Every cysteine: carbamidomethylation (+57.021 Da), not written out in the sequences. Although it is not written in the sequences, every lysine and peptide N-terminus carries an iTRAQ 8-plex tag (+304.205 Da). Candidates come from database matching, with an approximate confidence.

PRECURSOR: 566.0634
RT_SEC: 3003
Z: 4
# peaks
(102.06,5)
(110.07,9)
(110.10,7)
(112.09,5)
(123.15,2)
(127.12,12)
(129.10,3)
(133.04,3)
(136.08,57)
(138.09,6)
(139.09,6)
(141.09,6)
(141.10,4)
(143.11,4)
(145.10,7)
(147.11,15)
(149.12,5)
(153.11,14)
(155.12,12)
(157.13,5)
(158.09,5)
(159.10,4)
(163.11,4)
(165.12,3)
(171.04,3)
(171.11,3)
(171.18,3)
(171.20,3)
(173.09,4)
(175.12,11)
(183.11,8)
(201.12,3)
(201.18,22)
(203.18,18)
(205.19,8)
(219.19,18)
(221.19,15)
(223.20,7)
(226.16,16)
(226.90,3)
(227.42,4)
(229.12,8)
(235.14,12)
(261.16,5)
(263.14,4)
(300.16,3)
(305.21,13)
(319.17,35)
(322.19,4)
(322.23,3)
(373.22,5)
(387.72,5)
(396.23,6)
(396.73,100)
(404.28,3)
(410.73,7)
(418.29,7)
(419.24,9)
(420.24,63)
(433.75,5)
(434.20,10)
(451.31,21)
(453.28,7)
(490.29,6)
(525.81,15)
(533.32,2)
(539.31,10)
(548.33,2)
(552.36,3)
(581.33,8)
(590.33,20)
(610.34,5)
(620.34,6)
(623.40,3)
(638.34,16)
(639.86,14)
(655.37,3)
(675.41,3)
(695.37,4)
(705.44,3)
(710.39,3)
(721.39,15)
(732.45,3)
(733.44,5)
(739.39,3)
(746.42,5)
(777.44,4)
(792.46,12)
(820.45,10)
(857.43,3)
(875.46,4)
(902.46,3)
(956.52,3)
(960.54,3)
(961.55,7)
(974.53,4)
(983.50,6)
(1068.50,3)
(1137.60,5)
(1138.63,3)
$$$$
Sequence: DFAT[Dehydrated]VYVEAIKDSGR
Reliability: 85%
Other possibilities: nothing close
Calculated monoisotopic mass: 2260.2313 Da; Intensity explained: 38%; Backbone bonds with an ion: 12 of 14; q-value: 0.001; Observed mass: 2260.224 Da; Order taken from the database: F2-A3, S13-G14
Peak identities:
175.12: y1+
319.17: y3+
434.20: y4+
433.75: y5++
490.29: y6++
525.81: y7++
590.33: y8++
639.86: y9++
420.24: b1+
638.34: b3+
721.39: b4+
820.45: b5+
983.50: b6+
158.09: y1-NH3+
581.33: y8-H2O++
620.34: b3-H2O+
539.31: a2+
610.34: a3+
792.46: a5+
300.16: VEA internal
732.45: AIKD internal
102.06: imm(E)
112.09: imm(R-NH3)
136.08: imm(Y)

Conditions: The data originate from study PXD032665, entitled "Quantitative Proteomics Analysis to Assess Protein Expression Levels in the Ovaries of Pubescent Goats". Sampled organism(s): Capra hircus. Sample details: strain: Anhui white goat; material: ovary; itraq mix: prepubertal and pubertal ovaries. Digestion: trypsin. Instrument = Q Exactive HF.